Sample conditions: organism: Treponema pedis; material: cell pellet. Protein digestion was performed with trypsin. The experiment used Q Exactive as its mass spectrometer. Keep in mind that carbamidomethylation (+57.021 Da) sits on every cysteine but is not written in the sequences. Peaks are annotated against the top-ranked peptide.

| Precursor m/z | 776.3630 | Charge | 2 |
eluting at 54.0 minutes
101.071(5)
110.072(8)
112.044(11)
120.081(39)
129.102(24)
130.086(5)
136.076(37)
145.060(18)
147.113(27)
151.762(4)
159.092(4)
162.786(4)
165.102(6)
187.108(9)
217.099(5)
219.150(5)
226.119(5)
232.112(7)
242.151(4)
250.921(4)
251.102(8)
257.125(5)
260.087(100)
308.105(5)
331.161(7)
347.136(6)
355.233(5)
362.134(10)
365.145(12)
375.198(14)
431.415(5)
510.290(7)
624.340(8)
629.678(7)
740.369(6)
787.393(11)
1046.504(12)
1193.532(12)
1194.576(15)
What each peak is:
* 120.081 = F immonium
* 129.102 = y1-H2O
* 130.086 = y1-NH3
* 136.076 = Y immonium
* 145.060 = b2
* 147.113 = y1
* 251.102 = SY internal
* 260.087 = b3
* 308.105 = FC internal
* 347.136 = YNS-H2O internal
* 365.145 = YNS internal
* 510.290 = y4
* 624.340 = y5
* 787.393 = y6
* 1046.504 = y8
Top candidate: SGDVFCVYNSYLK
Chance of being right: 99%
Modified residues: only the fixed ones
Precursor mass error: +2.5 ppm
Cleavages seen: 7 of 12
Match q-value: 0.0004
From protein: Gliding motility protein (TPE_2398, S5ZQD6)
Stretches of unproven order: S1-G2, V4-F5, C6-V7, S10-L12